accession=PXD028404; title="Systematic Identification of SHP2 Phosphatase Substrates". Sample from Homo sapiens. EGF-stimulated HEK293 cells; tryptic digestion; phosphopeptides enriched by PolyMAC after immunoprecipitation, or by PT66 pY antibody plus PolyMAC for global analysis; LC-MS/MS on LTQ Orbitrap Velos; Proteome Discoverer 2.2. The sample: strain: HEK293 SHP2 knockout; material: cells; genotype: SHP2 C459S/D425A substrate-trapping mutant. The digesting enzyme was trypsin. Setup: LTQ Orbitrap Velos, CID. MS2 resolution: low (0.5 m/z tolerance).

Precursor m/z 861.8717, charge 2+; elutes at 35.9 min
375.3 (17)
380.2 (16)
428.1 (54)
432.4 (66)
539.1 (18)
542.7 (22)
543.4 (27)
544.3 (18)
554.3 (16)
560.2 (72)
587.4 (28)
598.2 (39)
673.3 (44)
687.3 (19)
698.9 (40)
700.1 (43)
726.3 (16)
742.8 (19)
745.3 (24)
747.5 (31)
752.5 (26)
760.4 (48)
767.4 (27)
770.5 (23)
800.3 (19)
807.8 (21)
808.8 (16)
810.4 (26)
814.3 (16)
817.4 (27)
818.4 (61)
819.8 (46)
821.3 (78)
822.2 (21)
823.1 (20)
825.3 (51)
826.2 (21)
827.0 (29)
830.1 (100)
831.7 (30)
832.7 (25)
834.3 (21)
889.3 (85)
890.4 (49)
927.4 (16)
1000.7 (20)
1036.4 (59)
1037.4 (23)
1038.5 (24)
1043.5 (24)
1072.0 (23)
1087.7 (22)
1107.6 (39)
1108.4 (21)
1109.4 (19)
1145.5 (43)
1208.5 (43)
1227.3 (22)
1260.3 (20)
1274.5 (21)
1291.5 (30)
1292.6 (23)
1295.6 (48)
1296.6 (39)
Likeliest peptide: ALY[Phospho]STAM[Oxidation]ESIQGEAR (99%)
Calculated mass: 1721.7332 Da
Share of listed intensity explained: 42%
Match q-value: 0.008
Measured neutral mass: 1721.729 Da
Order taken from the database: A1-Y3, E13-R15
Peak annotations:
375.3 (17) "y3"
380.2 (16) "none"
428.1 (54) "b3"
432.4 (66) "y4"
539.1 (18) "none"
542.7 (22) "none"
543.4 (27) "none"
544.3 (18) "none"
554.3 (16) "y10++"
560.2 (72) "y5"
587.4 (28) "none"
598.2 (39) "b5-H2O"
673.3 (44) "y6"
687.3 (19) "b6"
698.9 (40) "none"
700.1 (43) "none"
726.3 (16) "none"
742.8 (19) "none"
745.3 (24) "none"
747.5 (31) "none"
752.5 (26) "none"
760.4 (48) "y7"
767.4 (27) "none"
770.5 (23) "none"
800.3 (19) "none"
807.8 (21) "none"
808.8 (16) "none"
810.4 (26) "none"
814.3 (16) "none"
817.4 (27) "none"
818.4 (61) "none"
819.8 (46) "none"
821.3 (78) "none"
822.2 (21) "none"
823.1 (20) "none"
825.3 (51) "none"
826.2 (21) "none"
827.0 (29) "none"
830.1 (100) "none"
831.7 (30) "none"
832.7 (25) "none"
834.3 (21) "b7"
889.3 (85) "y8"
890.4 (49) "y8 M+1"
927.4 (16) "none"
1000.7 (20) "none"
1036.4 (59) "y9"
1037.4 (23) "y9 M+1"
1038.5 (24) "none"
1043.5 (24) "none"
1072.0 (23) "none"
1087.7 (22) "none"
1107.6 (39) "y10"
1108.4 (21) "y10 M+1"
1109.4 (19) "none"
1145.5 (43) "none"
1208.5 (43) "y11"
1227.3 (22) "none"
1260.3 (20) "none"
1274.5 (21) "b11-NH3"
1291.5 (30) "b11"
1292.6 (23) "b11 M+1"
1295.6 (48) "y12"
1296.6 (39) "y12 M+1"